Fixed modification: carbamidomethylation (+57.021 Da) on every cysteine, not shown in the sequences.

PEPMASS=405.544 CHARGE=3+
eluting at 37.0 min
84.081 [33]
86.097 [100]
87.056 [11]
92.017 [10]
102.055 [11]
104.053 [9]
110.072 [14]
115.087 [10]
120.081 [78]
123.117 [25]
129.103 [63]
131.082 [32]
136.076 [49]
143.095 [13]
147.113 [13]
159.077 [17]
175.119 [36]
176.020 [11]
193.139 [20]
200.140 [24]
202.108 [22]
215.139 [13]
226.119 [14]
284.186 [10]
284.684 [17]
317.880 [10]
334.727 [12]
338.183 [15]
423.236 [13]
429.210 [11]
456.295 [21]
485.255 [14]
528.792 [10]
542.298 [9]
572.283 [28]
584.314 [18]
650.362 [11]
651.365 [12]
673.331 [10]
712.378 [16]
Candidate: KNEGITSFYR, 0.99
Modifications: none
Calculated monoisotopic mass: 1213.6091 Da
Backbone bonds with an ion: 6 of 9
Species: Ectocarpus siliculosus
Specificity: one end was not made by the enzyme
Residues whose order the peaks leave open: K1-G4
Peak assignments:
86.097	immonium L/I
120.081	immonium F
136.076	immonium Y
175.119	y1
84.081	immonium K-NH3
572.283	y4
338.183	y2
485.255	y3
226.119	b2-NH3
215.139	int IT
429.210	b4
87.056	immonium N
102.055	immonium E
673.331	y5
542.298	b5

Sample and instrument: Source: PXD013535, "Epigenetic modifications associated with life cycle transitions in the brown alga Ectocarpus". The sample was prepared from Ectocarpus siliculosus. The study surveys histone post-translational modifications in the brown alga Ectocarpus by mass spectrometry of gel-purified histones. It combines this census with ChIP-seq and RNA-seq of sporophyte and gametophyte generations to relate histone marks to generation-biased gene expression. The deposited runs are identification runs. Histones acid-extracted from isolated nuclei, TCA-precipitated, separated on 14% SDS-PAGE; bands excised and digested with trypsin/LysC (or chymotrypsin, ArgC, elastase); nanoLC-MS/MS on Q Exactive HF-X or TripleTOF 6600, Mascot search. Digested with trypsin. Fragmentation: HCD; instrument: Q Exactive HF-X.